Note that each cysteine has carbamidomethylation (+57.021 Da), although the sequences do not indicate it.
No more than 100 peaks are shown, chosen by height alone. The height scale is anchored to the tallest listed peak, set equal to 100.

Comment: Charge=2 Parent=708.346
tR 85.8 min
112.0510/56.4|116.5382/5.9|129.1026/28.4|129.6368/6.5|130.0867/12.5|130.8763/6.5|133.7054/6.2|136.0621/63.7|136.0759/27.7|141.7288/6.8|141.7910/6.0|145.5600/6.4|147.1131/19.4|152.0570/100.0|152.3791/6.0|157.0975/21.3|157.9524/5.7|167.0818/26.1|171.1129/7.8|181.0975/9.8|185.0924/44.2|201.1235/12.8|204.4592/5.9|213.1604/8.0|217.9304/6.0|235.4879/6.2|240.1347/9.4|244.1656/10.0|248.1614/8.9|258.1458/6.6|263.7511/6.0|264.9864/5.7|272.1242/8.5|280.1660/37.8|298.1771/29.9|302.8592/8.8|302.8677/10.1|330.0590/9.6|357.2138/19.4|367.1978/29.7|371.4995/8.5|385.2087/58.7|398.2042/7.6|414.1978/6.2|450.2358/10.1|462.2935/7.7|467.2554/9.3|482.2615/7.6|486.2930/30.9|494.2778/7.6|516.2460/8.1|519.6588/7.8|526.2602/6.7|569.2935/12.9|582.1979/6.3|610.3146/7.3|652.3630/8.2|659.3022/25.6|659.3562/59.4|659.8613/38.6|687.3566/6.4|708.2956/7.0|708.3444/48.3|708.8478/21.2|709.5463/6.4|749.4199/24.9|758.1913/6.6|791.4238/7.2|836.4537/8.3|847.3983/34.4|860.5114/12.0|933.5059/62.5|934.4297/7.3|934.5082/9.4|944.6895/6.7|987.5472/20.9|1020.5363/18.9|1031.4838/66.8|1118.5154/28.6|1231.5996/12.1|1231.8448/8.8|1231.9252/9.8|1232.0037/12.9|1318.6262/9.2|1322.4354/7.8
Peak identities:
147.1131	y1
486.2930	y4
847.3983	y7
934.4297	y8
1031.4838	y9
516.2460	y9^2
1118.5154	y10
1231.5996	y11
1318.6262	y12
185.0924	b2
298.1771	b3
385.2087	b4
482.2615	b5
569.2935	b6
129.1026	y1-H2O
130.0867	y1-NH3
258.1458	y2-H2O
652.3630	y6-H3PO4
749.4199	y7-H3PO4
836.4537	y8-H3PO4
933.5059	y9-H3PO4
467.2554	y9-H3PO4^2
1020.5363	y10-H3PO4
167.0818	b2-H2O
280.1660	b3-H2O
367.1978	b4-H2O
157.0975	a2
357.2138	a4
659.3562	precursor-H3PO4^2
708.3444	precursor^2
201.1235	internal SL
272.1242	internal SPS
659.8613	precursor-H3PO4^2 iso1
708.8478	precursor^2 iso1
934.5082	y9-H3PO4 iso1
Match: PSLSPSPPS[+79.9663]PLEK 99%
Theoretical neutral mass: 1414.6745 Da
Backbone bonds with an ion: 8 of 12
Protein match: Microtubule-associated protein 1B (MAP1B, P46821)
Position in protein: 1257-1269
Species: Homo sapiens
Observed mass: 1414.677 Da
Residues whose order the peaks leave open: P7-S9, P10-E12

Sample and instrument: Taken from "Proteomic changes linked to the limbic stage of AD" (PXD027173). Origin (species): Homo sapiens. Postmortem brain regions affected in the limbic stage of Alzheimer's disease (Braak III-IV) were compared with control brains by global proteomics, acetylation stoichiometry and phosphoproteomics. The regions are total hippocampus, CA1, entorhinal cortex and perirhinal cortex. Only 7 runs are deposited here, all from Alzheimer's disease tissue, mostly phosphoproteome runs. Conditions of this sample: material: brain tissue, entorhinal cortex; clinical group: Alzheimer's disease (Braak stage III-IV); extract: Fe(III)-IMAC phosphopeptide enrichment. Peptides were produced with trypsin as the protease. Run on Q Exactive HF, fragmented with HCD.